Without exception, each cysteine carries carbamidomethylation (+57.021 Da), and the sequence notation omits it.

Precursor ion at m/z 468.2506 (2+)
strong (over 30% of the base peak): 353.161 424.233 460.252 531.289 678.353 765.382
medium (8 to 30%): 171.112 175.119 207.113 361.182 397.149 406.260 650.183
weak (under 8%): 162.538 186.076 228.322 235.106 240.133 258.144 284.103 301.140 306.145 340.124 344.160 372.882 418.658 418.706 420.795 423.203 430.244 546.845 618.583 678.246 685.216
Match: GLSFAVADR
Probability correct: 0.99
Competing matches: none close
Mods: none | Formula: C41H66N12O13 | Calculated monoisotopic mass: 934.4872 Da | Precursor error: -0.6 ppm | Matched intensity: 67% | Bonds covered: 6 of 8 | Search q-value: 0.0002 | Stretches of unproven order: G1-L2, A7-D8
Peak assignments: b2 at 171.11, y1 at 175.12, SF-CO internal at 207.11, SF internal at 235.11, b3-H2O at 240.13, b3 at 258.14, SFA internal at 306.15, y3-NH3 at 344.16, y3 at 361.18, y4 at 460.25, y5 at 531.29, y6 at 678.35, y7 at 765.38

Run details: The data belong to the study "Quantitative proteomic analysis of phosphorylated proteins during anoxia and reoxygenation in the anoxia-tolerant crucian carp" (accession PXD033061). The sample analysed here came from Carassius carassius. Sample conditions: material: brain; extract: phosphopeptides (TiO2 enrichment). Protein digestion was performed with trypsin. Acquired on Q Exactive.